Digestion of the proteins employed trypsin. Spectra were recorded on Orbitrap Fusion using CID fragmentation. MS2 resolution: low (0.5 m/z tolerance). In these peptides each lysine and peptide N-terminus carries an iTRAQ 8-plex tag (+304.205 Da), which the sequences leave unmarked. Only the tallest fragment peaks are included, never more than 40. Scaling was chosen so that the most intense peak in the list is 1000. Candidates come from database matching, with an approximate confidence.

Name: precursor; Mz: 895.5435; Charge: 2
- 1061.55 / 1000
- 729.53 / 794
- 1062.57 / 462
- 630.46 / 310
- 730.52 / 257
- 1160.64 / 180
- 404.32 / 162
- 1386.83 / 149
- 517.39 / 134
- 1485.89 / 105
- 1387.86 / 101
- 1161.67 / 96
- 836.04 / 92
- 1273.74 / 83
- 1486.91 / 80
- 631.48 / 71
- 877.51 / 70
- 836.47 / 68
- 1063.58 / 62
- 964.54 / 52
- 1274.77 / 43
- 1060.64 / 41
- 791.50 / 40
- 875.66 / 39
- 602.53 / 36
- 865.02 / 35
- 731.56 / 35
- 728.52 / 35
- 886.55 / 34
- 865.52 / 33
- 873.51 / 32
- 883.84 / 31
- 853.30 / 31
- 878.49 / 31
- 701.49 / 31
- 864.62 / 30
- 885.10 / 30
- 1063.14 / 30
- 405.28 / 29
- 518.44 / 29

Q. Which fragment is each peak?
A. 404.32 b1, 405.28 b1 isotope, 517.39 b2, 518.44 b2 isotope, 602.53 a3, 630.46 b3, 631.48 b3 isotope, 701.49 a4, 729.53 b4, 730.52 b4 isotope, 836.04 b10++, 865.52 b6-H2O, 886.55 precursor-H2O++, 964.54 y6, 1061.55 y7, 1062.57 y7 isotope, 1160.64 y8, 1161.67 y8 isotope, 1273.74 y9, 1274.77 y9 isotope, 1386.83 y10, 1387.86 y10 isotope

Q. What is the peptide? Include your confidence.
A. VLLVPGPEKET
Chance of being right: 0.99

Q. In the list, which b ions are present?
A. b1, b2, b3, b4 and b10.